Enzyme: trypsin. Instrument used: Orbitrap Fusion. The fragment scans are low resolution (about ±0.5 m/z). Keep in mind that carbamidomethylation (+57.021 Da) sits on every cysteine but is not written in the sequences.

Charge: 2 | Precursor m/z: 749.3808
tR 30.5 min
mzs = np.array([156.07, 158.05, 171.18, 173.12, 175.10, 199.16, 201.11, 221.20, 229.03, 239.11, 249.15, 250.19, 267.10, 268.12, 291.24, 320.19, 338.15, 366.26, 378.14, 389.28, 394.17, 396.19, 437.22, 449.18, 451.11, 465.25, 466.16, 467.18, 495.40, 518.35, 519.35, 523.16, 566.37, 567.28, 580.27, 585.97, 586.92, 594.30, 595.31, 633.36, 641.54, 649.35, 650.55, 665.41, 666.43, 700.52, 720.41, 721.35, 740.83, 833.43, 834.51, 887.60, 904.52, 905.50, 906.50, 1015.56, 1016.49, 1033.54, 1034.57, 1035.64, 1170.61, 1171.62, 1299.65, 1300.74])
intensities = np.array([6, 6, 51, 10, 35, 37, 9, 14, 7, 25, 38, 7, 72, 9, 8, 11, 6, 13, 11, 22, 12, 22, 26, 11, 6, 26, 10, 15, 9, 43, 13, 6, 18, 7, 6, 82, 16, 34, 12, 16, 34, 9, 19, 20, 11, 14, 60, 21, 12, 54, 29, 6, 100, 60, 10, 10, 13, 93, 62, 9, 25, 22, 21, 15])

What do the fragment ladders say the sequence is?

In neutral form, the 2+ precursor at m/z 749.3808 has a mass of 1496.747 Da.

The y-ion series, read from the C-terminus, with a start of 19.018 (water plus a proton):
y1 175.10: +156.08 = R
y3 389.28: +214.18 = a gap, perhaps D + V, or L/I + T
y4 518.35: +129.07 = E
y5 633.36: +115.01 = D
y6 720.41: +87.05 = S
y7 833.43: +113.02 = L/I
y8 904.52: +71.09 = A
y9 1033.54: +129.02 = E
y10 1170.61: +137.07 = H
y11 1299.65: +129.04 = E
Last y ion to whole peptide (MH+): 198.10 = a gap, perhaps P + T, or V + V

For the b series, read from the N-terminus and start from a proton (1.007):
b2 199.16: +198.15 = a gap, perhaps P + T, or V + V
b4 465.25: +266.09 = a gap, perhaps E + H
b5 594.30: +129.05 = E
b6 665.41: +71.11 = A

That gives (198.15 Da)EHEALSDE(214.18 Da)R; these steps do not settle the rest. Any L could be I.

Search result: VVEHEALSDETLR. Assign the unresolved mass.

The gap of 198.15 is VV, calculated 198.137.
The gap of 214.18 is TL, calculated 214.132.
The whole peptide comes to 1496.747 Da, against 1496.747 measured.

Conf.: 0.99
Explained peaks: 175.10 y1 | 389.28 y3 | 518.35 y4 | 633.36 y5 | 720.41 y6 | 833.43 y7 | 904.52 y8 | 1033.54 y9 | 1170.61 y10 | 585.97 y10^2+ | 1299.65 y11 | 650.55 y11^2+ | 199.16 b2 | 465.25 b4 | 594.30 b5 | 665.41 b6 | 158.05 y1-NH3 | 887.60 y8-NH3 | 1015.56 y9-H2O | 1016.49 y9-NH3 | 171.18 a2 | 437.22 a4 | 566.37 a5 | 466.16 b4 13C | 519.35 y4 13C | 595.31 b5 13C | 721.35 y6 13C | 834.51 y7 13C | 905.50 y8 13C | 1034.57 y9 13C | 1171.62 y10 13C | 1300.74 y11 13C